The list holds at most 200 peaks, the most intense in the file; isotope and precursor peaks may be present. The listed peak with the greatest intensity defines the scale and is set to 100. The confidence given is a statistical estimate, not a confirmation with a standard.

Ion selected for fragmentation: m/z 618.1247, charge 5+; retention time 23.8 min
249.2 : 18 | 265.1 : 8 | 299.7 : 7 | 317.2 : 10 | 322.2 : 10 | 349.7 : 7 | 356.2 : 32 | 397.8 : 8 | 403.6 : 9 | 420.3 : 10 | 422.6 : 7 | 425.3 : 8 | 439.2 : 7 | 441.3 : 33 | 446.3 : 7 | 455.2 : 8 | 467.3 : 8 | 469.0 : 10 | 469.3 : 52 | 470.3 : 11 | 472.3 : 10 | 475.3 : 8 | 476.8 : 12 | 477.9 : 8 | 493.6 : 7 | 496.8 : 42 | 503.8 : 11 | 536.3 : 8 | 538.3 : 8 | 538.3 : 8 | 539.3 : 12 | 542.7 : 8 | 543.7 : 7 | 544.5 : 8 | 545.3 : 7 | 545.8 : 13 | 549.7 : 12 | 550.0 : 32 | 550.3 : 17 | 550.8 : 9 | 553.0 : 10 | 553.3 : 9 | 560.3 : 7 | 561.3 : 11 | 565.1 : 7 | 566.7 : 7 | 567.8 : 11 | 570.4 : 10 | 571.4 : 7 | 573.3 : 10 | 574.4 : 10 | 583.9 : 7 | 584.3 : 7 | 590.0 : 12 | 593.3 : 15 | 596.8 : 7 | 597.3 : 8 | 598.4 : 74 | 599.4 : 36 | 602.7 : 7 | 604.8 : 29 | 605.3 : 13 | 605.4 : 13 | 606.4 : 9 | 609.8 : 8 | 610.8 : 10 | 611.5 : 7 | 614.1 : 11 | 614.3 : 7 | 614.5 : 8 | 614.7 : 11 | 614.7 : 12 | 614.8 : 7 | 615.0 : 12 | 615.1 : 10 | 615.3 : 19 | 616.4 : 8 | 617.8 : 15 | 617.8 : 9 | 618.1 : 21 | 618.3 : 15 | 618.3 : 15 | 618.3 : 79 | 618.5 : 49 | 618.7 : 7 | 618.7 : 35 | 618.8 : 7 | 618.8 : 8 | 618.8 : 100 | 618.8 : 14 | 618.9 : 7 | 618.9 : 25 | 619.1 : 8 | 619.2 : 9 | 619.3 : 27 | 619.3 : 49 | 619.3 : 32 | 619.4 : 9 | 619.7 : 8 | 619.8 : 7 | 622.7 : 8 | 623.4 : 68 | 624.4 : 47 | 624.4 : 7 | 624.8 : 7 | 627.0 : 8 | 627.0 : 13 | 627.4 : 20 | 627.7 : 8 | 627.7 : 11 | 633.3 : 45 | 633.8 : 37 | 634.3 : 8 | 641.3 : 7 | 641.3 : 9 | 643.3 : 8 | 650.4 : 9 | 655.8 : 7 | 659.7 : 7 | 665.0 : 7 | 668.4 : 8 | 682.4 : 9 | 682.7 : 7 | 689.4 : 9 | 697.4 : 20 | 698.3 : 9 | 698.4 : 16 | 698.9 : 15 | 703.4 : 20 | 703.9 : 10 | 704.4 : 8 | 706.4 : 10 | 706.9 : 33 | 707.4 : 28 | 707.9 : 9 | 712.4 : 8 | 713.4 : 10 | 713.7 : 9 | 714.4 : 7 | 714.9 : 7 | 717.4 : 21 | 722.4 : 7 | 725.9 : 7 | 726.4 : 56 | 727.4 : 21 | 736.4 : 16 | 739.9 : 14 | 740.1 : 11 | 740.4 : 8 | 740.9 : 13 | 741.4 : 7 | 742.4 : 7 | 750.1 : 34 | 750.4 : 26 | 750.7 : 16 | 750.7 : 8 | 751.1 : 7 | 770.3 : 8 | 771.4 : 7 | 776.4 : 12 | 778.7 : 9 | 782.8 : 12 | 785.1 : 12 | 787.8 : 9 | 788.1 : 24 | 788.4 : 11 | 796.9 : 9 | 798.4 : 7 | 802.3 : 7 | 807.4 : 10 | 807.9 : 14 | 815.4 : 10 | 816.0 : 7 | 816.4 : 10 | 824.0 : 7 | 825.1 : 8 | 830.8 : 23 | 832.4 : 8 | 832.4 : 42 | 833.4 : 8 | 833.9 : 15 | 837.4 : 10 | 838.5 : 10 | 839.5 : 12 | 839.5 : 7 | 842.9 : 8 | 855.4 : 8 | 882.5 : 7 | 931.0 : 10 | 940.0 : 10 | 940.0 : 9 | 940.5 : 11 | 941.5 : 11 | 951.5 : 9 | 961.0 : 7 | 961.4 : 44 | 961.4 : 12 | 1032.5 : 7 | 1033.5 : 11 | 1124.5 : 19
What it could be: {"RAQLEQLTTKDHGPVFGPC(cam)SQLPRHTL": "very high"}
Chemical formula: C134H216N42O40S; Theoretical neutral mass: 3085.5880 Da; Error: -0.3 ppm; Matched intensity: 18%; Backbone bonds with an ion: 11 of 26; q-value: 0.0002; Order taken from the database: R1-Q3, T9-F16, P18-C19, S20-Q21, P23-L27
Assigned peaks: {"356.2": "b3", "469.3": "b4", "470.3": "b4 13C", "598.4": "b5", "599.4": "b5 13C", "604.8": "y10²⁺", "623.4": "y5", "633.3": "y11²⁺", "726.4": "b6", "727.4": "b6 13C", "736.4": "y6", "750.4": "y20³⁺", "830.8": "y22³⁺", "839.5": "b7", "940.5": "b8", "951.5": "y8"}

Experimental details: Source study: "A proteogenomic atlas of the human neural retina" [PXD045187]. Species sampled: Homo sapiens. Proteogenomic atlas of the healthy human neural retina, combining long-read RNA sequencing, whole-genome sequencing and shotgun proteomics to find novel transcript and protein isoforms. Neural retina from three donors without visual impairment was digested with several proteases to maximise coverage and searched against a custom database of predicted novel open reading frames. Conditions of this sample: material: neural retina; clinical group: healthy (no visual impairment). Proteins were digested with chymotrypsin. Acquisition was done on timsTOF Pro 2. Fragments were measured at unit resolution, so match them within 0.5 m/z.